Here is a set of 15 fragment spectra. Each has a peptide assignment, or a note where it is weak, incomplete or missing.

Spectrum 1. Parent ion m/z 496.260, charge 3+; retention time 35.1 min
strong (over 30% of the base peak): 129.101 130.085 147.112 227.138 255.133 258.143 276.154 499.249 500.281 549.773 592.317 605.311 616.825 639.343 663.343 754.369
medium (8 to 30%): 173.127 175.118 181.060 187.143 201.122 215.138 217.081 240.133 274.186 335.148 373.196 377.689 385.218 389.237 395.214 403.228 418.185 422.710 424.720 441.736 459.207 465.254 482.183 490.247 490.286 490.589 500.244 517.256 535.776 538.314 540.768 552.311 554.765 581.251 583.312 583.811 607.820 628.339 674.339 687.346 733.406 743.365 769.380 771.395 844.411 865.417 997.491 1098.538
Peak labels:
129.101,y1-18
130.085,y1-17
147.112,y1
187.143,internal TI-28
215.138,internal TI
217.081,internal DT
227.138,a2
255.133,b2
258.143,y2-18
276.154,y2
377.689,b6^2
385.218,internal DLR
389.237,y3
424.720,y7^2
441.736,b7^2
459.207,internal DTIE
490.247,b8-18^2
490.286,y4
490.589,precursor-17^3
499.249,b8^2
500.244,internal DLRD
540.768,b9-18^2
549.773,b9^2
605.311,y5
607.820,y10-18^2
616.825,y10^2
639.343,b5
674.339,y11^2
733.406,y6
754.369,b6
997.491,b8
1098.538,b9
Likeliest peptide: (+26)-LDLRDDKDTIEK
Confidence in the match: strong, 90%
Backbone bonds with an ion: 9 of 11; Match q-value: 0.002; Precursor neutral mass: 1485.758 Da; Residues whose order the peaks leave open: L3-D5

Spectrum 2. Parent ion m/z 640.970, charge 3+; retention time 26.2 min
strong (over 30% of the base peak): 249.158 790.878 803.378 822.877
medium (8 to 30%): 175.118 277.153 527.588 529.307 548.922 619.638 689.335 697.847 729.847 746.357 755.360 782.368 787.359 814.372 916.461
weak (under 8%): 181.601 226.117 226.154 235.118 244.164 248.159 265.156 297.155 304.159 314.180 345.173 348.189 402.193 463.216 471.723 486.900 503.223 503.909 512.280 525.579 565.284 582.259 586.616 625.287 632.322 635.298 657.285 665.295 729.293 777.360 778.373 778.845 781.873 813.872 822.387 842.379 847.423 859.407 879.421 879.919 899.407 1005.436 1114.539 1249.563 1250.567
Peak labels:
175.118,y1
226.154,internal PK
249.158,a2
265.156,y4^2
277.153,b2
304.159,y2
345.173,y5^2
348.189,b3
402.193,y7^2
463.216,b4
503.223,b8^2
512.280,y4-17
529.307,y4
548.922,y14^3
586.616,y15^3
619.638,precursor-64^3
635.298,precursor-17^3
657.285,y11-17^2
689.335,y5
697.847,y12-64^2
729.847,y12^2
746.357,y6
755.360,y13-64^2
778.845,y13-17^2
787.359,y13^2
790.878,y14-64^2
803.378,y7
813.872,y14-18^2
814.372,y14-17^2
822.877,y14^2
847.423,y15-64^2
879.421,y15^2
879.919,y15^2 M+1
916.461,y8
1005.436,b8
Likeliest peptide: YIADKH(ox)NM(ox)LGGC(cam)PKER
Confidence in the match: moderate, 70%
Other contenders: none of these (very weak, 30%)
Precursor neutral mass: 1919.888 Da

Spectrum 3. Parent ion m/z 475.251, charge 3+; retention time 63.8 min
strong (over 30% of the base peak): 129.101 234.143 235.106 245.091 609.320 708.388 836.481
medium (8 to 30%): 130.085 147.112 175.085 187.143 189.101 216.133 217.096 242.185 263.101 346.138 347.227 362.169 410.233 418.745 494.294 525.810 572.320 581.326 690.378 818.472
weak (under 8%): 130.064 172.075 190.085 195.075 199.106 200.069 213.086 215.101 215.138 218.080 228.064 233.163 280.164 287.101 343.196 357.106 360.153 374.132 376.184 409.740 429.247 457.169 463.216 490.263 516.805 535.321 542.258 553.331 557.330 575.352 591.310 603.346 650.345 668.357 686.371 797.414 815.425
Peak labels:
129.101,y1-18
130.085,y1-17
147.112,y1
187.143,internal TL-28
195.075,internal E(-h2o)T-18
213.086,internal E(-h2o)T
215.101,internal VD
215.138,internal TL
216.133,y2-18
234.143,y2
235.106,a2
242.185,internal LK
245.091,b2-18
263.101,b2
343.196,internal KVD
346.138,a3
347.227,y3
360.153,internal FE(-h2o)T
362.169,internal VDF
374.132,b3
376.184,internal DFL
409.740,y7-18^2
410.233,y7-17^2
418.745,y7^2
457.169,b4-18
463.216,internal DFLS
490.263,internal KVDF
494.294,y4
516.805,y9-18^2
525.810,y9^2
572.320,y10-18^2
581.326,y10^2
591.310,y5-18
609.320,y5
690.378,y6-18
708.388,y6
797.414,b7-18
815.425,b7
818.472,y7-18
836.481,y7
Likeliest peptide: DFE(-h2o)TLKVDFLSK
Confidence in the match: weak, 55%
Other contenders: DFET(-h2o)LKVDFLSK (very weak, 20%); D(-h2o)FETLKVDFLSK (very weak, 15%)
Taxon: Schistosoma japonicum; Precursor neutral mass: 1422.731 Da

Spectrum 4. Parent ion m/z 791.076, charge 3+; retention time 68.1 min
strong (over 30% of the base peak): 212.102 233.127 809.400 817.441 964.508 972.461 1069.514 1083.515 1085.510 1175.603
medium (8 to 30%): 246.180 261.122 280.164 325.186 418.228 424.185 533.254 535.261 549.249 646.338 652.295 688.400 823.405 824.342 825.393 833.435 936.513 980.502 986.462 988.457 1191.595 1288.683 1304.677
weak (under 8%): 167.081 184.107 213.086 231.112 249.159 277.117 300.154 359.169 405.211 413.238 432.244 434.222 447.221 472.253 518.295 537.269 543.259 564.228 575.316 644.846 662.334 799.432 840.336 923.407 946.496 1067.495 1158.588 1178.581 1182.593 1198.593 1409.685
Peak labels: no assignments
Likeliest peptide: not identified
Precursor neutral mass: 2370.206 Da

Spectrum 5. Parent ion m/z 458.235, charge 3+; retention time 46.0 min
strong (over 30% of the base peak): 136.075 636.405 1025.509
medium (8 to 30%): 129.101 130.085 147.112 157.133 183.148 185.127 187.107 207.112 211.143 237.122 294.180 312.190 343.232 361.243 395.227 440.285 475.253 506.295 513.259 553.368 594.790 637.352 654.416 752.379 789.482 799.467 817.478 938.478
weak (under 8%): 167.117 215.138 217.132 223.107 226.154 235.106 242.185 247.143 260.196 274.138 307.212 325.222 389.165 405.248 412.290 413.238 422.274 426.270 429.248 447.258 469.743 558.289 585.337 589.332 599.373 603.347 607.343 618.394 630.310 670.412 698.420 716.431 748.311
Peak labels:
129.101,y1-18
130.085,y1-17
136.075,immonium Y
147.112,y1
157.133,a2
167.117,b2-18
185.127,b2
242.185,y2-18
260.196,y2
343.232,y3-18
361.243,y3
389.165,internal SK(cm)D
469.743,y7^2
513.259,y8^2
594.790,y9^2
630.310,y10^2
637.352,y5
752.379,y6
938.478,y7
1025.509,y8
Likeliest peptide: IAYSK(cm)DFETLK
Confidence in the match: moderate, 75%
Other contenders: none of these (very weak, 25%)
Precursor neutral mass: 1371.683 Da

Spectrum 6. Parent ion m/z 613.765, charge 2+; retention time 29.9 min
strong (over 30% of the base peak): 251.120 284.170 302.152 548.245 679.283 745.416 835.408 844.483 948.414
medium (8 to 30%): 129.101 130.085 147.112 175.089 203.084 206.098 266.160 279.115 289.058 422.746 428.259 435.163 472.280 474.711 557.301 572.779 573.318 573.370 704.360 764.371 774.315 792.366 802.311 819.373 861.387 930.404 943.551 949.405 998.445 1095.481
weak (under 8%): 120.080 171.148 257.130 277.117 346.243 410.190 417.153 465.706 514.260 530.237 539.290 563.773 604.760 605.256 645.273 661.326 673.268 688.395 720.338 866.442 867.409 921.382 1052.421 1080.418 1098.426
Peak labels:
120.080,immonium F
129.101,y1-18
130.085,y1-17
147.112,y1
251.120,a2
266.160,y2-18
277.117,internal FE
279.115,b2
284.170,y2
289.058,internal C(triox)H
410.190,y6^2
417.153,y3-18
435.163,y3
465.706,y7-18^2
474.711,y7^2
514.260,internal EDRL
530.237,y4-18
548.245,y4
604.760,precursor-18^2
605.256,precursor-17^2
679.283,b5
764.371,a6
792.366,b6
819.373,y6
930.404,y7-18
948.414,y7
1052.421,a8
1080.418,b8
1095.481,y8
Likeliest peptide: MFEDRLC(triox)HK
Confidence in the match: strong, 90%
Molecular formula: C50H79N15O17S2; Backbone bonds with an ion: 7 of 8; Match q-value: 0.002; Taxon: Schistosoma japonicum; Precursor neutral mass: 1225.515 Da; Residues whose order the peaks leave open: D4-R5

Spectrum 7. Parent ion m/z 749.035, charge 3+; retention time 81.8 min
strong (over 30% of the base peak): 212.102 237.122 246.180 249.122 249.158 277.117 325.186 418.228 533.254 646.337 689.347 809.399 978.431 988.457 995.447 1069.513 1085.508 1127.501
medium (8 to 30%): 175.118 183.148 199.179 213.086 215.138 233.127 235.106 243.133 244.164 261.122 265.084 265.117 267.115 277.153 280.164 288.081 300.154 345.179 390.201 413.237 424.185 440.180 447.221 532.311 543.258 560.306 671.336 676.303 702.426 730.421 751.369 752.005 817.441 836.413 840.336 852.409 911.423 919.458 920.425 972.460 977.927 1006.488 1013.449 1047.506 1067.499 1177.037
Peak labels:
246.180,y2
249.122,a2
277.117,b2
288.081,internal DGD
300.154,internal ELG
325.186,internal PNL
390.201,b3
413.237,internal ELGL
418.228,y4
440.180,internal P(ox)YY
447.221,b4
532.311,a5
533.254,y5
543.258,y9^2
560.306,b5
646.337,y6
671.336,b6-18
689.347,b6
809.399,y7
836.413,b7
919.458,y16-18^2
972.460,y8
1047.506,b9
1067.499,y9-18
1085.508,y9
Likeliest peptide: FELGLEFPNLP(ox)YYIDGDVK
Confidence in the match: moderate, 70%
Other contenders: none of these (very weak, 30%)
Precursor neutral mass: 2244.083 Da

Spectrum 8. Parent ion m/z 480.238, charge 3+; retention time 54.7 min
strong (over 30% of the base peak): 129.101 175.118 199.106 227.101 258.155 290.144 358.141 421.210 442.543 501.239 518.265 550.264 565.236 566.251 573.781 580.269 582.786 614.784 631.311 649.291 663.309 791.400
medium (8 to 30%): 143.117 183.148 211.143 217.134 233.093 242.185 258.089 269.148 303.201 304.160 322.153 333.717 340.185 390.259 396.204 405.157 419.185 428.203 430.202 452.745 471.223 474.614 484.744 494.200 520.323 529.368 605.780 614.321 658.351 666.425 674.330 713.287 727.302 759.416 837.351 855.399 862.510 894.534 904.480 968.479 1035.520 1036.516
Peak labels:
175.118,y1
183.148,a2
211.143,b2
290.144,y2
340.185,b3
358.141,internal PEM
396.204,y6-64^2
419.185,y3
428.203,y6^2
442.543,y10^3
452.745,y7-64^2
471.223,b4
484.744,y7^2
518.265,y8-64^2
550.264,y8^2
566.251,y4
582.786,y9-64^2
605.780,y9-18^2
614.784,y9^2
631.311,y10-64^2
649.291,y5-64
663.309,y10^2
713.287,y5
791.400,y6-64
855.399,y6
904.480,y7-64
968.479,y7
1035.520,y8-64
1036.516,y8-64 M+1
Likeliest peptide: LPEMLK(me)M(ox)FEDR
Confidence in the match: moderate, 70%
Other contenders: LPEMLKM(ox)FE(me)DR (very weak, 10%); LPEMLKM(ox)FED(me)R (very weak, 5%); none of these (very weak, 15%)
Taxon: Schistosoma japonicum; Precursor neutral mass: 1437.692 Da

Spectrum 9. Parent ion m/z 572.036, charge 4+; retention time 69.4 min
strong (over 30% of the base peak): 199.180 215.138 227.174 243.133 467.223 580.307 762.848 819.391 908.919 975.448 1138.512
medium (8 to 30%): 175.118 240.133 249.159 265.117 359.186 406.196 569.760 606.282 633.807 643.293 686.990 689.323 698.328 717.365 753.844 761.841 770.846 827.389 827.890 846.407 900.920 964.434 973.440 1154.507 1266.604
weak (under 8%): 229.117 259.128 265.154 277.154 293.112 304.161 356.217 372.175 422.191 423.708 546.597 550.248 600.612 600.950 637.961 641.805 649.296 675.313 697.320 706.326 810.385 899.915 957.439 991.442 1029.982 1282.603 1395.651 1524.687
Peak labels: no assignments
Likeliest peptide: none found
Precursor neutral mass: 2284.115 Da

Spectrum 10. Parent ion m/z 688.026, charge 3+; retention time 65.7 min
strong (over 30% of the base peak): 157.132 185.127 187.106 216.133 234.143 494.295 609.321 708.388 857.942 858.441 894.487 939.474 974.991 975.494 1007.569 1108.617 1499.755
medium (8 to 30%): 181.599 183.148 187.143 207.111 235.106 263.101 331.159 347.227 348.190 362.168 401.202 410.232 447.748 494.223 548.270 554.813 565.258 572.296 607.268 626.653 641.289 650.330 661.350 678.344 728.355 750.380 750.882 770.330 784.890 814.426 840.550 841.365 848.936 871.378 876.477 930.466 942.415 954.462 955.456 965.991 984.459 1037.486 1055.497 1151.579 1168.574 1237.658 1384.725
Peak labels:
157.132,a2
185.127,b2
207.111,internal AY-28
216.133,y2-18
234.143,y2
235.106,internal AY
263.101,internal DF
331.159,b6-17^2
347.227,y3
348.190,b3
362.168,internal VDF
401.202,internal K(cm)VD
447.748,y7^2
494.223,internal YSKD
494.295,y4
548.270,internal K(cm)VDF
554.813,y9^2
572.296,y14^3
609.321,y5
626.653,y15^3
650.330,y16^3
678.344,b6
708.388,y6
750.380,y12^2
750.882,y12^2 M+1
784.890,b13^2
814.426,y13^2
848.936,y14-18^2
857.942,y14^2
858.441,y14^2 M+1
876.477,y7-18
894.487,y7
930.466,y15-18^2
939.474,y15^2
965.991,y16-18^2
974.991,y16^2
975.494,y16^2 M+1
1007.569,y8
1037.486,b9-18
1055.497,b9
1108.617,y9
1168.574,b10
1237.658,y10
1384.725,y11
1499.755,y12
Likeliest peptide: IAYSKDFETLK(cm)VDFLSK
Confidence in the match: moderate, 75%
Other contenders: none of these (very weak, 25%)
Precursor neutral mass: 2061.056 Da

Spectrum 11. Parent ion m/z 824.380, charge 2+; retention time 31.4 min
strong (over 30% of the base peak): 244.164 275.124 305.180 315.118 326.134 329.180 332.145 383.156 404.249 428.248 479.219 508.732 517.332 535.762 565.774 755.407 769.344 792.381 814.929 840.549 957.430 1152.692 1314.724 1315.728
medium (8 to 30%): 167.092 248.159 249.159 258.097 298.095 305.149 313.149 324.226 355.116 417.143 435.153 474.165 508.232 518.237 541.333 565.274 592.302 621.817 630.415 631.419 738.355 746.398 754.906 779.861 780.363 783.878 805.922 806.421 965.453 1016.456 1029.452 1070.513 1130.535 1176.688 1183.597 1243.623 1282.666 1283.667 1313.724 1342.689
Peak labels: no assignments
Likeliest peptide: unknown
Precursor neutral mass: 1646.745 Da

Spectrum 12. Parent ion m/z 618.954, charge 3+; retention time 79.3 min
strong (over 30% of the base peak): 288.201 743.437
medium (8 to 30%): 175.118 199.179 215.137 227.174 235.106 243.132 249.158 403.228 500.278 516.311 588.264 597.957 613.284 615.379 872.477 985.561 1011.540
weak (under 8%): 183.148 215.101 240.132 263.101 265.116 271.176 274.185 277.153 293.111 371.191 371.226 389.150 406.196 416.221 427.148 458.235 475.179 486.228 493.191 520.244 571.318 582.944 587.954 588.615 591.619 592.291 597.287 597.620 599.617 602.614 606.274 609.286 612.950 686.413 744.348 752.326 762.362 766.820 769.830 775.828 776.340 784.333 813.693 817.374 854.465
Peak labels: no assignments
Likeliest peptide: unidentified
Precursor neutral mass: 1853.840 Da

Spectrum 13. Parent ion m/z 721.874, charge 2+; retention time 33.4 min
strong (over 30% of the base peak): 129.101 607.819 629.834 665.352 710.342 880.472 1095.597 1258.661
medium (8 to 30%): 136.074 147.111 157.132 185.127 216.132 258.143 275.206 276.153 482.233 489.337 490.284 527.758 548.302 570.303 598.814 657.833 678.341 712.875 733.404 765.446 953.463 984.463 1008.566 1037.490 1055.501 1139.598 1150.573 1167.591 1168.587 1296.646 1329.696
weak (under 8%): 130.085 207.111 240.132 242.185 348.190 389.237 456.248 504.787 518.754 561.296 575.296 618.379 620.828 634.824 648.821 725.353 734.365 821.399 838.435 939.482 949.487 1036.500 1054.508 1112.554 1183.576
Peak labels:
129.101,y1-18
130.085,y1-17
147.111,y1
258.143,y2-18
276.153,y2
389.237,y3
482.233,internal DLRD(-h2o)
490.284,y4
518.754,b9-18^2
527.758,b9^2
575.296,b10-18^2
598.814,y10-18^2
607.819,y10^2
648.821,b11^2
710.342,b6
733.404,y6
838.435,b7
953.463,b8
1036.500,b9-18
1037.490,b9-17
1054.508,b9
1139.598,a10
1150.573,b10-17
1167.591,b10
1168.587,b10 M+1
1296.646,b11
Likeliest peptide: LDLRD(-h2o)DKDTIEK
Confidence in the match: weak, 45%
Other contenders: LDLRDD(-h2o)KDTIEK (weak, 40%); none of these (very weak, 15%)
Precursor neutral mass: 1441.733 Da

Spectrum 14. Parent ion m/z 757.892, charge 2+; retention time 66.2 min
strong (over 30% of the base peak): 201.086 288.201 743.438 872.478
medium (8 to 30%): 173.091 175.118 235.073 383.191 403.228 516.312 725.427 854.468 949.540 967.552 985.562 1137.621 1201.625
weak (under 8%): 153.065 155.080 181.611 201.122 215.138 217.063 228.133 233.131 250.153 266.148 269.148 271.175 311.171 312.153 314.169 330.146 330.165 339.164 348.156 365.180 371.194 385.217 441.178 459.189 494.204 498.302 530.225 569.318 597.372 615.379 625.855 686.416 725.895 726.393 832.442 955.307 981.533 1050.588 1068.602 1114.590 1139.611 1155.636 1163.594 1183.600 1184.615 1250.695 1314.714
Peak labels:
173.091,a2
175.118,y1
201.086,b2
217.063,internal S(-h2o)M(ox)
228.133,internal GAV
271.175,y2-17
288.201,y2
312.153,internal EIS(-h2o)
314.169,b3
330.146,internal IS(-h2o)M(ox)
365.180,b4-18
383.191,b4
385.217,y3-18
403.228,y3
459.189,internal EIS(-h2o)M(ox)
498.302,y4-18
516.312,y4
530.225,b5
597.372,y5-18
615.379,y5
686.416,y6
725.427,y7-18
725.895,precursor-64^2
726.393,precursor-64^2 M+1
743.438,y7
854.468,y8-18
872.478,y8
967.552,y9-18
985.562,y9
1068.602,y10-64
1114.590,y10-18
1137.621,y11-64
1163.594,b12-64
1183.600,y11-18
1201.625,y11
Likeliest peptide: AEIS(-h2o)M(ox)LEGAVLDIR
Confidence in the match: strong, 90%
Molecular formula: C65H111N17O22S; Backbone bonds with an ion: 12 of 13; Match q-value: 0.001; Taxon: Schistosoma japonicum; Precursor neutral mass: 1513.769 Da; Residues whose order the peaks leave open: A1-E2

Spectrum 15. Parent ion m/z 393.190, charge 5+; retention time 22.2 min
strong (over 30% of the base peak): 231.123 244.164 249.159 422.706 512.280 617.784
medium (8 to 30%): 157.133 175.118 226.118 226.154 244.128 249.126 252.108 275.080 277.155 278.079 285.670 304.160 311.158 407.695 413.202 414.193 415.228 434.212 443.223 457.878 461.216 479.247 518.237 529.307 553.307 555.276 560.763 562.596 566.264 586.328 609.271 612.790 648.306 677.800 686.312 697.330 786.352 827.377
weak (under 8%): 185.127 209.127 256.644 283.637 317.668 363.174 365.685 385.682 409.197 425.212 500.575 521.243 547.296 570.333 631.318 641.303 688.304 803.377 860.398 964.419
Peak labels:
175.118,y1
249.159,a2
275.080,internal GGC(cam)
277.155,b2
304.160,y2
457.878,y11^3
500.575,y12^3
560.763,y9^2
562.596,y14^3
586.328,y4
609.271,y10-17^2
617.784,y10^2
677.800,y11-17^2
686.312,y11^2
786.352,y6-17
803.377,y6
860.398,y7
Likeliest peptide: YIADKHNM(ox)LGGC(cam)PK(cam)ER
Confidence in the match: moderate, 65%
Other contenders: none of these (very weak, 35%)
Precursor neutral mass: 1960.914 Da

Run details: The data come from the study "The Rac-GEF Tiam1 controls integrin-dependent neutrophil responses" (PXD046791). Sample species: Mus musculus. GST-Rac1-G15A pull-down on glutathione beads from fMLP-treated neutrophils; short SDS-PAGE, in-gel trypsin digestion, high-pH reversed-phase fractionation into four fractions (Oasis HLB tips); nanoLC-MS/MS on Orbitrap with FAIMS-Pro. Recorded for this sample: material: neutrophils; treatment: fMLP; bait GST-Rac1-G15A; extract: GST-Rac1-G15A pull-down, high-pH reversed-phase fractions. Peptides were generated by digestion with trypsin. How were the spectra acquired? On Orbitrap Fusion Lumos, using HCD.